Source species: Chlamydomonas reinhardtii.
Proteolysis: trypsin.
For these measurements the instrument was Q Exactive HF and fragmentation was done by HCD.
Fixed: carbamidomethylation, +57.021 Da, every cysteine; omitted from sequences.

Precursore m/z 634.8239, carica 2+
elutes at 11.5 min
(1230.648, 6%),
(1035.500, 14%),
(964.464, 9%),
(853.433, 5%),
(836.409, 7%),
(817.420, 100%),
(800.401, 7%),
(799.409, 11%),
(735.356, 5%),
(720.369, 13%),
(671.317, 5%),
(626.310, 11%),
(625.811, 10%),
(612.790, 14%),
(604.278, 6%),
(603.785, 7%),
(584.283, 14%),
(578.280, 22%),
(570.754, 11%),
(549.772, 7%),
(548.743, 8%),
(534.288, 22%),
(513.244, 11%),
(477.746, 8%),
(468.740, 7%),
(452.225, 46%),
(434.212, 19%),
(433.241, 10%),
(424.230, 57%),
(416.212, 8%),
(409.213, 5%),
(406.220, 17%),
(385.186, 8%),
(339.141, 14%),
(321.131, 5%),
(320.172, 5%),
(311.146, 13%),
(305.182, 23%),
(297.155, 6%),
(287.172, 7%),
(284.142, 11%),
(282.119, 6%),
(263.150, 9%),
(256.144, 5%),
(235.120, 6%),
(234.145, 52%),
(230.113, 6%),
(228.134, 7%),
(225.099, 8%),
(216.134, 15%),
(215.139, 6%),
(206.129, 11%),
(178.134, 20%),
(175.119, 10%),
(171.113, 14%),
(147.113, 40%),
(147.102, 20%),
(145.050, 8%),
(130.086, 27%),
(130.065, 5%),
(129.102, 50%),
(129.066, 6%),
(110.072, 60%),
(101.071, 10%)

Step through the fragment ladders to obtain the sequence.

The neutral mass is 1267.633 Da for the 2+ precursor at m/z 634.8239.

With water plus a proton (19.018) as the starting point, the y ladder from the C-terminus reads:
y1 147.113: +128.095 = K
y2 234.145: +87.032 = S
y3 305.182: +71.037 = A
y4 433.241: +128.059 = Q
y5 534.288: +101.047 = T
y6 720.369: +186.081 = W
y7 817.420: +97.051 = P
From: last y ion; to: whole peptide (MH+); difference: 451.22 = residues left unassigned

The b-ion series, read from the N-terminus, with a start of 1.007 (one proton):
b2 171.113: +170.106 = a gap, perhaps A + V, or G + L/I
b3 228.134: +57.021 = G
b5 452.225: +224.091 = a gap, perhaps H + S
b7 735.356: +283.131 = a gap, perhaps P + W
b8 836.409: +101.053 = T
b9 964.464: +128.055 = Q
b10 1035.500: +71.036 = A
The whole peptide (MH+ - H2O) lies 215.13 above the last b ion, matching a gap, perhaps K + S

So far the sequence reads [170.106]G[224.091]PWTQASK, with masses in place of the unread parts.

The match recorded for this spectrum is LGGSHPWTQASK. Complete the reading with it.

Gap 170.106 -> LG (170.106)
Gap 224.091 -> SH (224.091)
Calculated mass 1267.631 Da; observed 1267.633 Da.

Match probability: 99%
Marked peaks: immonium Q = 101.071, immonium H = 110.072, y1-H2O = 129.102, y1-NH3 = 130.086, y1 = 147.113, b2 = 171.113, y2-H2O = 216.134, int. SH = 225.099, b3 = 228.134, int. TQ = 230.113, y2 = 234.145, int. HP = 235.120, int. PW-CO = 256.144, int. GSH = 282.119, int. PW = 284.142, y3-H2O = 287.172, b4-H2O = 297.155, y3 = 305.182, int. GGSH = 339.141, int. PWT = 385.186, y7^2 = 409.213, y4-NH3 = 416.212, a5 = 424.230, y4 = 433.241, b5-H2O = 434.212, b5 = 452.225, y8-H2O^2 = 468.740, y8^2 = 477.746, int. PWTQ = 513.244, y5 = 534.288, y10^2 = 549.772, y11^2 = 578.280, int. PWTQA = 584.283, precursor-H2O^2 = 625.811, precursor-NH3^2 = 626.310, int. PWTQAS = 671.317, y6 = 720.369, b7 = 735.356, y7-H2O = 799.409, y7-NH3 = 800.401, y7 = 817.420, b8 = 836.409, b9 = 964.464, b10 = 1035.500